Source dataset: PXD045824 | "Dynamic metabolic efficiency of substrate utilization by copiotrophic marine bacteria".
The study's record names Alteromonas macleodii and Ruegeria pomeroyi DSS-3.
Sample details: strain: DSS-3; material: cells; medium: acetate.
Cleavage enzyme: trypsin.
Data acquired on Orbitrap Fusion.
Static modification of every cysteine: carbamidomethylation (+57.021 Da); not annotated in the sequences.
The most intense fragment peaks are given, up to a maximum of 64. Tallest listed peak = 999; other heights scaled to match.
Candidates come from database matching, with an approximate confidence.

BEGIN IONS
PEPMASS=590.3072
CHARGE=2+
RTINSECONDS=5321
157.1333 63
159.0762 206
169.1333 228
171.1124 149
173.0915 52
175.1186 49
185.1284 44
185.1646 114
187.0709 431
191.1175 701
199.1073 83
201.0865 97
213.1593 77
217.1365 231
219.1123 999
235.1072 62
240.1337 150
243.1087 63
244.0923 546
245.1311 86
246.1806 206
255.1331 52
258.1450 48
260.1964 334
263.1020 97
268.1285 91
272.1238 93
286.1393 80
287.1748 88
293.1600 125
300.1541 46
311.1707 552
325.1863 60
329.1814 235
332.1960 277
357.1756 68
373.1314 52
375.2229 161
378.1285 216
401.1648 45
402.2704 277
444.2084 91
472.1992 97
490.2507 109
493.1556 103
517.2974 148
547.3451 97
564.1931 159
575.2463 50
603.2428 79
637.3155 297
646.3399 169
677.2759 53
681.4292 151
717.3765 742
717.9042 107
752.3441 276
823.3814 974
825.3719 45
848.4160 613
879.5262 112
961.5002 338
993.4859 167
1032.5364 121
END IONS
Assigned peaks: 191.1175: a2, 219.1123: b2, 246.1806: y2, 272.1238: internal DGV, 332.1960: b3, 373.1314: internal AEDG, 401.1648: internal EDGV, 402.2704: y4, 517.2974: y5, 646.3399: y6, 717.3765: y7, 848.4160: y8, 961.5002: y9, 1032.5364: y10
Interpretation: FALMAEDGVVK
Probability: 99%
Calculated mass: 1178.6005 Da; Mass error: -0.6 ppm; Share of listed intensity explained: 38%; Bonds covered: 8 of 10; Taxon: Ruegeria pomeroyi; Measured neutral mass: 1178.600 Da; Stretches of unproven order: G8-V9, V10-K11
Probably mixed in: ADGIADFDDLK/2 at m/z 590.28, with 187.0709: b2, 244.0923: b3, 260.1964: y2, 357.1756: b4, 375.2229: y3, 490.2507: y4, 637.3155: y5, 752.3441: y6, 823.3814: y7, 993.4859: y9